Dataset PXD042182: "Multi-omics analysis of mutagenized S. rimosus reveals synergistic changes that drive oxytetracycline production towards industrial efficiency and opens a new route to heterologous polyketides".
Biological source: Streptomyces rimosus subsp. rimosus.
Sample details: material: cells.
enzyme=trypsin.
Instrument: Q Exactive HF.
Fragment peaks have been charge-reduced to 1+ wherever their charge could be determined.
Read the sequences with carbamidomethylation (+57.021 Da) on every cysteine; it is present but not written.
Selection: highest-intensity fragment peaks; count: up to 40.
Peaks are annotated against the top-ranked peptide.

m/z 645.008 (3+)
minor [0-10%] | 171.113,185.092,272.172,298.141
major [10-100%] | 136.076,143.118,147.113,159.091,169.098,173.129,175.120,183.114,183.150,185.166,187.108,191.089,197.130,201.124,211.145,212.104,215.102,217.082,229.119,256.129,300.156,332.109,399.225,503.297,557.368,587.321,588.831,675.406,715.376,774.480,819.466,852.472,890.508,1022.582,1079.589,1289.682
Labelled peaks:
y1	147.11
a2	201.12
b2	229.12
b3	300.16
b4	399.23
y5	557.37
y7	819.47
y8	890.51
Top hit: LDAVIACAGTAAFDPLTVK
Probability: 90%
Formula: C86H141N21O27S
Calculated monoisotopic mass: 1932.0026 Da
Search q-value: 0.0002
Protein match: 3-alpha-hydroxysteroid dehydrogenase/carbonyl reductase (hsdA, A0ABY3YVE0)